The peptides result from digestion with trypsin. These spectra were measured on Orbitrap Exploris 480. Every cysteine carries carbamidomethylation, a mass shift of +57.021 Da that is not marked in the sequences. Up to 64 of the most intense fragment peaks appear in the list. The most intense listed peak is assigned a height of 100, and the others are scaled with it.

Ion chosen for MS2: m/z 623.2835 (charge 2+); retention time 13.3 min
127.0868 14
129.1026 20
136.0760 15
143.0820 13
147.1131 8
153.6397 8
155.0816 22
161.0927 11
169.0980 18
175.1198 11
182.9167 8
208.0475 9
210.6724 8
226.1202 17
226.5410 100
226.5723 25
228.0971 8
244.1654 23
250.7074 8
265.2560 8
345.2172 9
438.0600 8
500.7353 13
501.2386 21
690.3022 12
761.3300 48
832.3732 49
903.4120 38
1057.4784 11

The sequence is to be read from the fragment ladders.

With m/z 623.2835 and charge 2+, the precursor has a neutral mass of 1244.552 Da.

Take water plus a proton (19.018) as the start and read the y series from the C-terminus:
y1 147.1131: +128.0953 = K
y2 244.1654: +97.0523 = P
y3 345.2172: +101.0518 = T
y ion 690.3022: +345.0850 = a gap (residues unknown)
y ion 761.3300: +71.0278 = A
y ion 832.3732: +71.0432 = A
y ion 903.4120: +71.0388 = A
y ion 1057.4784: +154.0664 = tentatively G + P, order unknown
Gap from the last y ion to MH+: 188.08 = tentatively G + M, or S + T, order unknown

That gives <188.08><154.0664>AAA<345.0850>TPK; these steps do not settle the rest.

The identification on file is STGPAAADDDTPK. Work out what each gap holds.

ST weighs 188.080, for the gap of 188.08.
GP weighs 154.074, for the gap of 154.0664.
DDD weighs 345.081, for the gap of 345.0850.
Its calculated mass is 1244.552 Da, and the precursor gives 1244.552.

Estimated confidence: 0.99
Fragment matches:
int. GP-CO 127.0868
y(1)-H2O 129.1026
int. AA 143.0820
y(1) 147.1131
int. GP 155.0816
a(2) 161.0927
int. PA 169.0980
int. GPA 226.1202
b(3)-H2O 228.0971
y(2) 244.1654
y(3) 345.2172
y(10) 2+ 500.7353
y(6) 690.3022
y(7) 761.3300
y(8) 832.3732
y(9) 903.4120
y(11) 1057.4784